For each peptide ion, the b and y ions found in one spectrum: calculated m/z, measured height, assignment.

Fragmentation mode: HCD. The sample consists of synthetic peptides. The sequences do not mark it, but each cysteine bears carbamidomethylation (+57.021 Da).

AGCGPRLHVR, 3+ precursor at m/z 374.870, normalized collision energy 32
526.2825	100.00 y9²⁺
417.7565	41.99 y7²⁺
497.7718	40.99 y8²⁺
175.1190	30.00 y1
129.0659	11.00 b2
389.2458	11.00 y6²⁺
524.3303	10.00 y4
411.2463	8.00 y3
274.1874	6.00 y2
289.0965	2.00 b3

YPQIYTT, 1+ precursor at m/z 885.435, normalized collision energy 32
389.1819	100.00 b3
502.2660	87.01 b4
261.1234	21.00 b2
665.3293	16.00 b5
722.3719	12.00 y6
221.1132	6.00 y2
766.3770	6.00 b6
384.1765	3.00 y3
625.3192	2.00 y5

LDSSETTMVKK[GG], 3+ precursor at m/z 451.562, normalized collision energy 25
229.1183	100.00 b2
619.3596	91.02 y4
821.4550	81.98 y6
720.4073	75.00 y5
488.3191	66.02 y3
389.2507	60.01 y2
620.2979	43.99 y10²⁺
562.7844	39.99 y9²⁺
261.1557	29.00 y1
950.4976	18.01 y7
519.2684	14.00 y8²⁺
316.1503	10.00 b3
411.2311	8.00 y6²⁺
360.7073	7.00 y5²⁺
633.2726	7.00 b6
1037.5295	7.00 y8
475.7524	6.00 y7²⁺
532.2249	5.00 b5
734.3203	5.00 b7
310.1834	3.00 y4²⁺

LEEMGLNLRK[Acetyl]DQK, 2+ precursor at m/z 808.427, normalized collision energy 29
1341.6831	100.00 b11
687.3639	79.00 y11²⁺
275.1714	77.00 y2
243.1339	68.99 b2
372.1765	64.01 b3
1113.6375	58.01 y9
622.8427	47.00 y10²⁺
943.5320	40.99 y7
751.8852	30.00 y12²⁺
1244.6780	27.00 y10
557.3224	25.00 y9²⁺
1373.7206	25.00 y11
716.4050	20.00 y5
147.1128	18.01 y1
829.4890	13.00 y6
1469.7417	11.00 b12
390.1983	9.00 y3
560.3038	9.00 y4
560.2385	6.00 b5
673.3225	6.00 b6
1226.6561	6.00 b10
671.3452	3.00 b11²⁺
735.3745	3.00 b12²⁺
503.2170	2.00 b4
787.3655	2.00 b7

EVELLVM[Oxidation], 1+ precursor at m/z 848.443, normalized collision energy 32
358.1609	100.00 b3
471.2449	77.98 b4
265.1216	62.99 y2
166.0532	52.00 y1
229.1183	31.01 b2
584.3290	29.00 b5
378.2057	18.99 y3
491.2898	7.00 y4
683.3974	2.00 b6
620.3324	1.00 y5

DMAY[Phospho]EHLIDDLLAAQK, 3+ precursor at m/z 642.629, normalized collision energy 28
840.4056	100.00 y14²⁺
804.8871	26.00 y13²⁺
247.0747	14.00 b2
873.4677	12.00 y8
986.5517	10.00 y9
417.2456	8.00 y4
618.8510	6.00 y11²⁺
1099.6357	6.00 y10
530.3297	5.00 y5
147.1128	4.00 y1
275.1714	4.00 y2
346.2085	4.00 y3
643.4138	4.00 y6
758.4407	4.00 y7
683.3723	3.00 y12²⁺
318.1118	2.00 b3
827.2430	1.00 b6

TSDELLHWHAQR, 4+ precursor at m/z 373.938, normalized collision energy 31
697.3528	100.00 y5
417.7095	79.98 y6²⁺
511.2736	79.98 y4
374.2146	75.00 y3
474.2516	29.00 y7²⁺
834.4118	27.00 y6
175.1190	24.00 y1
530.7936	18.01 y8²⁺
303.1775	14.00 y2
349.1801	14.00 y5²⁺
595.3149	13.00 y9²⁺
256.1404	9.00 y4²⁺
278.8088	8.00 y6³⁺
652.8284	8.00 y10²⁺
189.0870	6.00 b2
947.4958	6.00 y7
316.5035	4.00 y7³⁺
354.1982	4.00 y8³⁺
304.1139	3.00 b3
433.1565	2.00 b4
435.5547	2.00 y10³⁺